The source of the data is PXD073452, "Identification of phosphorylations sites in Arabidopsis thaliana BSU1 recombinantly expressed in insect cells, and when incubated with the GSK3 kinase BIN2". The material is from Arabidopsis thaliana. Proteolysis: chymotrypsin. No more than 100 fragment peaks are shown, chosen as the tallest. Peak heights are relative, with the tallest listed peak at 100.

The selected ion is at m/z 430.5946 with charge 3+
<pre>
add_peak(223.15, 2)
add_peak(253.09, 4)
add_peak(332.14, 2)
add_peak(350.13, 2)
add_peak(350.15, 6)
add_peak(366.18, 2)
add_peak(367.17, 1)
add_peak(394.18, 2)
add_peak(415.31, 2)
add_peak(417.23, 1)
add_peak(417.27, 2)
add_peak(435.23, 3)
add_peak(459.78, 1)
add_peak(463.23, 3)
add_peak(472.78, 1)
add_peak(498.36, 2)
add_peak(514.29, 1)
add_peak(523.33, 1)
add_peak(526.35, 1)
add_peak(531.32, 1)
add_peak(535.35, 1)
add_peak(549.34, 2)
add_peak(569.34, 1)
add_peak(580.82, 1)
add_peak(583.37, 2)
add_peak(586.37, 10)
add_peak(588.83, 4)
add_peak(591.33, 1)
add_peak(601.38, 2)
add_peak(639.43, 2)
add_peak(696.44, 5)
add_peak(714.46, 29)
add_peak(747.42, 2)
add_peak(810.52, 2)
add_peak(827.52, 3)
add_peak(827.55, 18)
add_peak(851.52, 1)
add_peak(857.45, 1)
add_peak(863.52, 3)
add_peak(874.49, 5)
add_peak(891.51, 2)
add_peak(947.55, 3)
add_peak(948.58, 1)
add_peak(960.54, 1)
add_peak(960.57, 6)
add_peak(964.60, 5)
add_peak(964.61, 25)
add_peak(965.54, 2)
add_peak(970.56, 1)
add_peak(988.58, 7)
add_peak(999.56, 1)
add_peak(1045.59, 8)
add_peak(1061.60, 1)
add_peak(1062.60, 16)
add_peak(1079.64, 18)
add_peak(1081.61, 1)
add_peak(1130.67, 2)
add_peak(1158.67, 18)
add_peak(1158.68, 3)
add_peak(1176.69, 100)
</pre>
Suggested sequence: IPDHIKRQLGL
Probability correct: 99%
Modified residues: none; Explained intensity: 72%; Residues whose order the peaks leave open: R7-Q8, L9-G10
Fragment annotation: 253.09 = internal DH | 350.15 = internal PDH | 366.18 = internal DHI | 435.23 = a4 | 463.23 = b4 | 531.32 = y9-H2O^2 | 535.35 = internal HIKR | 569.34 = y5-NH3 | 586.37 = y5 | 591.33 = internal PDHIK | 714.46 = y6 | 810.52 = y7-NH3 | 827.55 = y7 | 960.57 = a8 | 964.61 = y8 | 970.56 = b8-H2O | 988.58 = b8 | 1062.60 = y9-NH3 | 1079.64 = y9 | 1158.68 = b10 | 1176.69 = y10